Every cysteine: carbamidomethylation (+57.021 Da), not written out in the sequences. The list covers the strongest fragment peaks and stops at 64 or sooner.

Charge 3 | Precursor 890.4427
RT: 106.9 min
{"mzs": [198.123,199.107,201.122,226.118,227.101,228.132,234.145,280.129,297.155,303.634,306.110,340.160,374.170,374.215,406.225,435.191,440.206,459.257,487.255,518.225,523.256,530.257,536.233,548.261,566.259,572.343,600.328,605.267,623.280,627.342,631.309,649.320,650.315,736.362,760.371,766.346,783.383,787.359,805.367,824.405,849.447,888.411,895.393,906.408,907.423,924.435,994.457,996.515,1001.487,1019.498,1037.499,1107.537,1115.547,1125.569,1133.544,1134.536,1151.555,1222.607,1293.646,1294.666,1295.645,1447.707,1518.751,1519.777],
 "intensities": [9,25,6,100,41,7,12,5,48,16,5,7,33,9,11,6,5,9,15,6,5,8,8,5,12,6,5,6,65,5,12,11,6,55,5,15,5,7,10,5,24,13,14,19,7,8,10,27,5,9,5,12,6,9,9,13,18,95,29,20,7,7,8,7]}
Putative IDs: {"TPSYSISSTLNPQAPEFILGCTASK": "very high"}
Mods: only the fixed ones
Theoretical neutral mass: 2668.3054 Da
Precursor mass error: +0.3 ppm
Explained intensity: 75%
Neutral mass: 2668.306 Da
Stretches of unproven order: T1-P2, S3-S5, S7-T9, P12-Q13, T22-A23, S24-K25
Peak annotations: [(198.123, "PQ-CO internal"), (199.107, "b2"), (201.122, "SI internal"), (226.118, "PQ internal"), (227.101, "PE internal"), (228.132, "LN internal"), (234.145, "y2"), (297.155, "PQA internal"), (303.634, "y6-NH3²⁺"), (340.160, "NPQ internal"), (374.170, "PEF internal"), (406.225, "y4"), (487.255, "PEFI internal"), (518.225, "b5-H2O"), (536.233, "b5"), (566.259, "y5"), (605.267, "y6-H2O"), (623.280, "y6"), (631.309, "b6-H2O"), (649.320, "b6"), (805.367, "b8-H2O"), (824.405, "y23³⁺"), (849.447, "y8"), (906.408, "b9-H2O"), (924.435, "b9"), (996.515, "y9"), (1019.498, "b10-H2O"), (1037.499, "b10"), (1107.537, "y10-H2O"), (1125.569, "y10"), (1133.544, "b11-H2O"), (1134.536, "b11-NH3"), (1151.555, "b11"), (1222.607, "y11"), (1293.646, "y12"), (1447.707, "b14"), (1518.751, "y14")]

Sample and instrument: Organisms in this study: Caenorhabditis elegans and Homo sapiens. Proteins were subjected to digestion with trypsin. Data were collected with HCD fragmentation on Q Exactive HF.